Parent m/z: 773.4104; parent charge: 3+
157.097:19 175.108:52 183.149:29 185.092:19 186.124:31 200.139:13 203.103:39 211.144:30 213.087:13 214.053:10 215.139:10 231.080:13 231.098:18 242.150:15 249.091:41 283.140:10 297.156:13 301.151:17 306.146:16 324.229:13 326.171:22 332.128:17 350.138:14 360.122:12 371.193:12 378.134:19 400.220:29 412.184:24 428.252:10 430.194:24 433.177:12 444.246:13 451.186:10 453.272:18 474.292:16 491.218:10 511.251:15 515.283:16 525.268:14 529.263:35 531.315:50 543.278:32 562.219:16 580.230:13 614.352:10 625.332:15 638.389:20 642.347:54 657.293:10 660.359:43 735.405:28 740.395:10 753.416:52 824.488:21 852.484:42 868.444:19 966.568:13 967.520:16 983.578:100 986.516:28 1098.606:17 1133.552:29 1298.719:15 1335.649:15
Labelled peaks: 175.11 a2, 185.09 b2-H2O, 203.10 b2, 301.15 internal GKD, 324.23 internal PLL, 326.17 internal IDP, 332.13 b3-H2O, 350.14 b3, 360.12 internal M(ox)TE-H2O, 371.19 internal EIQ, 378.13 internal M(ox)TE, 400.22 internal GKDV, 428.25 internal LEGK, 430.19 internal EGKD, 433.18 b4-H2O, 444.25 internal KSID, 451.19 b4, 453.27 internal PLLE, 474.29 y4, 491.22 internal M(ox)TEI, 531.32 y5, 562.22 b5-H2O, 580.23 b5, 638.39 internal PLLEGK, 642.35 y6-H2O, 660.36 y6, 983.58 y9, 1098.61 y10, 1298.72 y12, 1335.65 b12
Candidate sequences:
#1 TTM(ox)TEIQAKSIDPLLEGKDVL 0.99
Elemental formula: C100H172N24O36S
Calculated monoisotopic mass: 2317.2087 Da
Share of listed intensity explained: 50%
Bond coverage: 10 of 20
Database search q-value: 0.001
Precursor neutral mass: 2317.209 Da

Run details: The sample analysed here came from Caenorhabditis elegans. Recorded for this sample: strain: syp-4::ha(ie29); gfp::cosa-1(meIs8); genotype: HA-tagged SYP-4, GFP-tagged COSA-1; material: meiotic nuclei from germline; time: young adult (48 hours after L1); medium: peptone-enriched nematode growth medium with E. coli OP50; treatment: bait: anti-HA antibody (SYP-4::HA); extract: anti-HA immunoprecipitation, in-gel digestion. For digestion, chymotrypsin was used.